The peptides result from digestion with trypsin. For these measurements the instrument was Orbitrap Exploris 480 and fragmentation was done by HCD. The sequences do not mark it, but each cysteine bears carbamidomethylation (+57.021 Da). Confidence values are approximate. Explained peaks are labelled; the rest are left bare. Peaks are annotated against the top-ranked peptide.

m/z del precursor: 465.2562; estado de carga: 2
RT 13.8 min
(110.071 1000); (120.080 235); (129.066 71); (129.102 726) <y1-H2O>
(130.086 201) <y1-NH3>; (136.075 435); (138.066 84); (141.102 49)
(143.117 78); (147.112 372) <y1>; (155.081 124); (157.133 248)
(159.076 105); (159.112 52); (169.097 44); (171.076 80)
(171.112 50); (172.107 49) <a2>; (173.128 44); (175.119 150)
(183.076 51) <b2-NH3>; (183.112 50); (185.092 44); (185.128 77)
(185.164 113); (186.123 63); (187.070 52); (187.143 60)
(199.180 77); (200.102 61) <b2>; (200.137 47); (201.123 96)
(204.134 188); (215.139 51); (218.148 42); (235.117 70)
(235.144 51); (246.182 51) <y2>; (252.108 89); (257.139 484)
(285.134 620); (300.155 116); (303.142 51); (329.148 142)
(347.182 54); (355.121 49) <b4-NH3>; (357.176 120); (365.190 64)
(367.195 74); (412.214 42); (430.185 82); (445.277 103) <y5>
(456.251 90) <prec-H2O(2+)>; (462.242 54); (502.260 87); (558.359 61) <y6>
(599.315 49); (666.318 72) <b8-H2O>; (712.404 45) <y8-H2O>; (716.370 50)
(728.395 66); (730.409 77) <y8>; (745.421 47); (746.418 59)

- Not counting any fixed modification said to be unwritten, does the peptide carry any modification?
  None.

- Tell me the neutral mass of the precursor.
  The expression (m/z − 1.00728) × 2 evaluates to 928.498 Da.

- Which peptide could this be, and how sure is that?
  #1 QAGDIGAAVK | almost certain